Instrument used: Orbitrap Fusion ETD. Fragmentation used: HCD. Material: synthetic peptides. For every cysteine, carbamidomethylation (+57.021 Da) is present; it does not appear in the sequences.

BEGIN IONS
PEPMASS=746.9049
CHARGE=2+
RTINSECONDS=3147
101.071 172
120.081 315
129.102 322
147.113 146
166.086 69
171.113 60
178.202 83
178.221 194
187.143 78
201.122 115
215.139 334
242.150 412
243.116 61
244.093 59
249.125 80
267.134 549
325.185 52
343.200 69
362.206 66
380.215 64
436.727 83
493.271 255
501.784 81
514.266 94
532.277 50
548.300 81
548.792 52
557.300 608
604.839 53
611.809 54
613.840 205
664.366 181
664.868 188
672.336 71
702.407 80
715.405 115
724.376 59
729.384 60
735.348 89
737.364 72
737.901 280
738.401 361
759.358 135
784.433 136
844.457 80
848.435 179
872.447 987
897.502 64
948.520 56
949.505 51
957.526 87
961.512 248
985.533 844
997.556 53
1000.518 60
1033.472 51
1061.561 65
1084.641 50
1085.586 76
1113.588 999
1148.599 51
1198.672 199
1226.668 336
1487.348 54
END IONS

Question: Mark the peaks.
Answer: [(166.086, "y1+ +F"), (267.134, "y2+ +T"), (380.215, "y3+ +L"), (557.300, "b5+"), (672.336, "b6+ +D"), (759.358, "b7+ +S"), (872.447, "b8+ +I"), (436.727, "b8++"), (985.533, "b9+ +L"), (493.271, "b9++"), (1113.588, "b10+ +Q"), (1226.668, "b11+ +L"), (613.840, "b11++"), (664.366, "b12++ +T"), (249.125, "y2-H2O+"), (362.206, "y3-H2O+"), (548.300, "b10-H2O++"), (548.792, "b10-NH3++"), (604.839, "b11-H2O++"), (844.457, "a8+"), (957.526, "a9+"), (1085.586, "a10+"), (1198.672, "a11+"), (737.901, "prec-H2O++"), (738.401, "prec-NH3++"), (171.113, "int(GI)"), (187.143, "int(LT-CO)"), (201.122, "int(SI)"), (215.139, "int(LT)"), (242.150, "int(LQ)"), (325.185, "int(QLT-H2O)"), (343.200, "int(QLT)"), (514.266, "int(IRED)"), (101.071, "imm Q"), (120.081, "imm F"), (664.868, "b12++ 13C")]

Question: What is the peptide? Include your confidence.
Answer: TGIREDSILQLTF
Certainty: very strong